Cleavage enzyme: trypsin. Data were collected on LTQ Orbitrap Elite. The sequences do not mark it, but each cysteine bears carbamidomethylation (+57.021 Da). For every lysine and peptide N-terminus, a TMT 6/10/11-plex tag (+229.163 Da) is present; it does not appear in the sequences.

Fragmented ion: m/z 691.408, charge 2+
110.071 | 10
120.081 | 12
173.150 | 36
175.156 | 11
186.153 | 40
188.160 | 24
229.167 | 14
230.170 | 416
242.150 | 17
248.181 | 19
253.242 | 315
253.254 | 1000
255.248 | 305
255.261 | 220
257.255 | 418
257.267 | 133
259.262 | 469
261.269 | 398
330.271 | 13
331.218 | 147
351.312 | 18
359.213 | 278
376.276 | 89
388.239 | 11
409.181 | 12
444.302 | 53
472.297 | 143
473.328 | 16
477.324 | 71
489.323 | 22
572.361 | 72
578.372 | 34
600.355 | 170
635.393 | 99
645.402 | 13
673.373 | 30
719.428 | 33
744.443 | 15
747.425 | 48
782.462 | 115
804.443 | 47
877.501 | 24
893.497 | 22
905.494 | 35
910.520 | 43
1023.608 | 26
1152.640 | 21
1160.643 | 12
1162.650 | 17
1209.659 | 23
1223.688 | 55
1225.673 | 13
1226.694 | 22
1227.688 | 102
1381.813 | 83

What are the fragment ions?
376.28  y1+ +K
477.32  y2+ +T
578.37  y3+ +T
635.39  y4+ +G
782.46  y5+ +F
910.52  y6+ +Q
1023.61  y7+ +L
359.21  b1+ +E
472.30  b2+ +L
600.36  b3+ +Q
747.43  b4+ +F
804.44  b5+ +G
905.49  b6+ +T
893.50  y6-NH3+
331.22  a1+
444.30  a2+
572.36  a3+
719.43  a4+
877.50  a6+
1381.81  parent+
120.08  imm. F
230.17  intact tag

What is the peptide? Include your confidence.
* ELQFGTTK [99%]